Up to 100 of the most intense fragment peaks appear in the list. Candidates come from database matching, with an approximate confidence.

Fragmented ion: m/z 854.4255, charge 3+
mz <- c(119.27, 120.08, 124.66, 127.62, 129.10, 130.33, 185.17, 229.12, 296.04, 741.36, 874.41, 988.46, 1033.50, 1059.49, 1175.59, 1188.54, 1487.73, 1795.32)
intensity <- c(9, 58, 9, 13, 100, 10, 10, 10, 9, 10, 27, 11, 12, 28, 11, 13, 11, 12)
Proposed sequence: VLKPSSDLSEFAVEANPDDLSAEK
Match confidence: possible, 60%
Alternative assignments: -
Assignments: 874.41 [y(8)] | 988.46 [y(9)] | 1059.49 [y(10)] | 1188.54 [y(11)] | 129.10 [y(1)-H2O] | 1487.73 [y(14)-H2O] | 185.17 [a(2)] | 229.12 [internal DL] | 120.08 [imm F]

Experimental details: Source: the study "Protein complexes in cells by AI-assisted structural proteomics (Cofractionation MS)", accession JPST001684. The sample originates from Bacillus subtilis subsp. subtilis str. 168. Protease: trypsin. For these measurements the instrument was Q Exactive.